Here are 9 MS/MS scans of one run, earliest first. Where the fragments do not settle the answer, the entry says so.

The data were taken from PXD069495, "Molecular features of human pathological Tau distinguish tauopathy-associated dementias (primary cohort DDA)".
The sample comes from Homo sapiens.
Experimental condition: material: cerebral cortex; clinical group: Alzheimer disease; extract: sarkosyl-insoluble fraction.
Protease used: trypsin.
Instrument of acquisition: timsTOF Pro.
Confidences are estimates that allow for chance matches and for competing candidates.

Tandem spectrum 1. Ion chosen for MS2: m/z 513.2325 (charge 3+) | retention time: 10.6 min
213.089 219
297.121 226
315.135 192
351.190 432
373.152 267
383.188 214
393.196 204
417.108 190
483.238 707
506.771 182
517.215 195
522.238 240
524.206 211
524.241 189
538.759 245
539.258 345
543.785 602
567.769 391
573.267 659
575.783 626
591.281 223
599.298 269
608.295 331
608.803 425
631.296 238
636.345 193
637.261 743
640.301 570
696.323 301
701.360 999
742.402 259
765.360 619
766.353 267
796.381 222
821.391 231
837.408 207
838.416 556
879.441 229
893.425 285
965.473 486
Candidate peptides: {"EEEGQSLKDEM(ox)AR": "99%"}
Bonds covered: 7 of 12
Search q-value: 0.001
Source protein: Glial fibrillary acidic protein (GFAP, P14136)
Taxon: Homo sapiens
Matched peaks: {"y6-CH4SO": 701.360, "y5": 637.261, "y8++": 483.238, "y5-CH4SO": 573.267, "y10++": 575.783, "y6": 765.360, "y10-CH4SO++": 543.785, "y11++": 640.301, "y8": 965.473, "y12-NH3++": 696.323, "y9-NH3++": 538.759, "y4": 522.238, "y11-H2O++": 631.296, "y6++": 383.188, "y3": 393.196}

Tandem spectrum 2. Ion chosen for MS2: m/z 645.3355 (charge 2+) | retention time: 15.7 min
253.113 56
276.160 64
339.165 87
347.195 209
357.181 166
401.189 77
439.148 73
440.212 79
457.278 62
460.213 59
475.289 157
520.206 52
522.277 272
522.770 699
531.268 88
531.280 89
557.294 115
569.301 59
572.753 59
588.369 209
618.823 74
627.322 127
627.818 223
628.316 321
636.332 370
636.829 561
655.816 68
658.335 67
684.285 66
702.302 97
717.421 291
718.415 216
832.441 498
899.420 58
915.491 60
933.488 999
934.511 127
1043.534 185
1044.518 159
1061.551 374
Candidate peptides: {"EVQTN(deam)ELKAEK": "98%"}
Bonds covered: 8 of 10
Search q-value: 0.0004
Source protein: Band 4.1-like protein 2 (EPB41L2, O43491)
Taxon: Homo sapiens
Matched peaks: {"y8": 933.488, "y9-NH3++": 522.770, "precursor-NH3++": 636.829, "y7": 832.441, "y9": 1061.551, "precursor-H2O++": 636.332, "y6": 717.421, "y9-H2O++": 522.277, "y3": 347.195, "y5": 588.369, "y9-H2O": 1043.534, "b3": 357.181, "y9-NH3": 1044.518, "y4": 475.289, "b6": 702.302, "y9++": 531.280, "b3-H2O": 339.165, "b4-H2O": 440.212, "b6-H2O": 684.285, "y2": 276.160, "y4-H2O": 457.278, "y8-H2O": 915.491}

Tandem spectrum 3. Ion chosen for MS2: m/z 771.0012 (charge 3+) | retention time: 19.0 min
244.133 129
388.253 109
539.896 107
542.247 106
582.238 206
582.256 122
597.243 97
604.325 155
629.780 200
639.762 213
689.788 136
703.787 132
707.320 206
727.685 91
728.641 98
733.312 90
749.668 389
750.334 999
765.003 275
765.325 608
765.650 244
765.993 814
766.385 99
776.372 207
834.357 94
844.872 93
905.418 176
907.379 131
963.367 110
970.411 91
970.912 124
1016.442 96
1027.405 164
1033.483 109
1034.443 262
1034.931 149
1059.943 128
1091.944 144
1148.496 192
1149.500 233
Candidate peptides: {"KDQ(deam)GGYTM(ox)HQDQEGDTDAGLK": "55%", "KDQGGYTM(ox)HQ(deam)DQEGDTDAGLK": "15%"}
Matched peaks, taking the likeliest candidate: {"precursor-NH3+++": 765.325, "precursor-CH4SO+++": 749.668, "precursor-H2O+++": 765.003, "y19++": 1034.443, "y11 isotope": 1149.500, "b11++": 639.762, "y8": 776.372, "b10++": 582.238, "y13++": 707.320, "y12-H2O++": 629.780, "y11": 1148.496, "y9": 905.418, "y6": 604.325, "y20++": 1091.944, "b12++": 703.787, "b2": 244.133, "y20-CH4SO++": 1059.943, "y4": 388.253, "y10": 1033.483, "y10-NH3": 1016.442, "b8-CH4SO": 834.357, "b7-H2O": 733.312}

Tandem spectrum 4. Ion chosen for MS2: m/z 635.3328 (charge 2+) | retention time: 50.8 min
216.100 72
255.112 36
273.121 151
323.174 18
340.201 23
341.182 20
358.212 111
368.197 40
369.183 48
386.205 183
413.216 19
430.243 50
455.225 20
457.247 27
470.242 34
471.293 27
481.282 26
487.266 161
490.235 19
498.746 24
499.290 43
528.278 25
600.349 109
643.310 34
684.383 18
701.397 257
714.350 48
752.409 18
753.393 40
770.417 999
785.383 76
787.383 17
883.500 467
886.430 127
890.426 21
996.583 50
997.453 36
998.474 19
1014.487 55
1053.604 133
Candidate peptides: {"AALQTAADAFYK": "90%"}
Bonds covered: 7 of 11
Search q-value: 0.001
Source protein: Vacuolar protein sorting-associated protein 16 homolog (VPS16, Q9H269)
Taxon: Homo sapiens
Matched peaks: {"y8": 886.430, "y7": 785.383, "y9": 1014.487, "y6": 714.350, "y9-NH3": 997.453, "y5": 643.310, "y3": 457.247, "y4": 528.278, "y9-H2O++": 498.746}

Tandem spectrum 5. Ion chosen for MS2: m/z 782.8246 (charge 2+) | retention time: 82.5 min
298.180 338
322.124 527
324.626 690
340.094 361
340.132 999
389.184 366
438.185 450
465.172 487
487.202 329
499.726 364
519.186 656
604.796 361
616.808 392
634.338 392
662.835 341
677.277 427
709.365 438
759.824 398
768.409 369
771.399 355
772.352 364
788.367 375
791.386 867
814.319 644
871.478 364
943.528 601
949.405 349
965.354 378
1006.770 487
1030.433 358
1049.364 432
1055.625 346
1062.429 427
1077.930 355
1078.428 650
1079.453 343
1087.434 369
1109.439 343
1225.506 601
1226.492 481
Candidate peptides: {"M(ox)EGNAEESTLFC(pam)F": "75%"}
Matched peaks: {"y2": 340.132, "b5": 519.186, "b10": 1078.428, "b11": 1225.506, "y2-H2O": 322.124, "b9": 965.354, "y6": 788.367, "y3": 487.202}

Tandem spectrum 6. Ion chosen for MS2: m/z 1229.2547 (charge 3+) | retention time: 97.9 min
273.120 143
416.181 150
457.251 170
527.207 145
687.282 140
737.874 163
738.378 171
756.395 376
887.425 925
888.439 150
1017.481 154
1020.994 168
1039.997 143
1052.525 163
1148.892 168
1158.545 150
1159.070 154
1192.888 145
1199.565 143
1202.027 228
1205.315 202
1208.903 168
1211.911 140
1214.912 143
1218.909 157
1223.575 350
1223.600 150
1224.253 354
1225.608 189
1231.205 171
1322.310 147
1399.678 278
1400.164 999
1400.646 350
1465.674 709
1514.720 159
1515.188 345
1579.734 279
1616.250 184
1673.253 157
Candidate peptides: {"IAGTNAEVMPAQ(deam)WEFQIGPC(pam)EGISMGDHLWVAR": "30%", "IAGTNAEVMPAQWEFQ(deam)IGPC(pam)EGISMGDHLWVAR": "20%"}
Matched peaks, taking the likeliest candidate: {"y24++": 1400.164, "b9": 887.425, "y25++": 1465.674, "b8": 756.395, "precursor-NH3+++": 1223.575, "y26++": 1515.188, "y27++": 1579.734, "b8-H2O": 738.378, "y20++": 1158.545, "internal GTN": 273.120}

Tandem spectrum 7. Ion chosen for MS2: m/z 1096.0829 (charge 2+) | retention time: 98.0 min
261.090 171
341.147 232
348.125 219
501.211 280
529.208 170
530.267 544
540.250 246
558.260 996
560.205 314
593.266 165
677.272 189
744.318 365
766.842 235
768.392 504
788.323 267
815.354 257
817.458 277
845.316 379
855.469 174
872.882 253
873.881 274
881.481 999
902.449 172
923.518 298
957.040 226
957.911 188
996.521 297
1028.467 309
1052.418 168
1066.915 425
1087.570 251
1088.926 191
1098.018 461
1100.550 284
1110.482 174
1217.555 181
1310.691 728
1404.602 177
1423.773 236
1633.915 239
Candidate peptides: {"MESPIPILPLPTPDAETEKL": "90%"}
Bonds covered: 7 of 19
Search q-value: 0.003
Source protein: Septin-5 (SEPTIN5, Q99719)
Taxon: Homo sapiens
Matched peaks: {"b8": 881.481, "b5": 558.260, "y12": 1310.691, "a5": 530.267, "b7": 768.392, "y10": 1100.550, "y15++": 817.458, "precursor-NH3++": 1087.570, "b5-H2O": 540.250, "y15": 1633.915, "y13": 1423.773, "y18-H2O++": 957.040, "b3": 348.125, "y8": 902.449, "b2": 261.090}

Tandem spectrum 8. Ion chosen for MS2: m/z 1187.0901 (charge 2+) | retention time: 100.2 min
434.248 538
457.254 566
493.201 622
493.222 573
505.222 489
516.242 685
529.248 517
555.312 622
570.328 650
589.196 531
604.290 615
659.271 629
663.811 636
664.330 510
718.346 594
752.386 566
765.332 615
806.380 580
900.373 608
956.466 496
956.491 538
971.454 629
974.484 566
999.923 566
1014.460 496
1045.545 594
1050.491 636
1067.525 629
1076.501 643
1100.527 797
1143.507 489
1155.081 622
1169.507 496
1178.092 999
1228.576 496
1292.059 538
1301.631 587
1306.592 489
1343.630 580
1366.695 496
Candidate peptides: {"FLVLDEADGLLSQGYSDFINR at M+1": "25%", "FLVLDEADGLLSQ(deam)GYSDFINR": "20%", "PAVC(pam)VPVRC(pam)QSSVC(pam)VPVSC(pam)R": "10%"}
Matched peaks, taking the likeliest candidate: {"precursor-NH3++": 1178.092, "b5-H2O": 570.328, "y8": 971.454, "y5": 664.330, "y10-NH3": 1169.507}

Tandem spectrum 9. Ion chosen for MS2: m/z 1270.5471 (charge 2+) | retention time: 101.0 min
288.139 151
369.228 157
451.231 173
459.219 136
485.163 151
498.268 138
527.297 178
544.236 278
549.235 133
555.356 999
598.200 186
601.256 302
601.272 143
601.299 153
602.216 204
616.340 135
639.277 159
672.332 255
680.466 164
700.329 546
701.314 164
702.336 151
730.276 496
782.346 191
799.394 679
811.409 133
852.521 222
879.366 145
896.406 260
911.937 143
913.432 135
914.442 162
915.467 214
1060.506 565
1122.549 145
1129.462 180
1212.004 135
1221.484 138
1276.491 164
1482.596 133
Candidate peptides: {"DTAQQGVVNFPYDDFIQC(triox)VM(ox)SV": "40%"}
Matched peaks: {"b8": 799.394, "b10": 1060.506, "b7": 700.329, "y6": 730.276, "b6": 601.256, "b5": 544.236, "b9-NH3": 896.406, "a7": 672.332, "y5": 602.216, "b9": 913.432}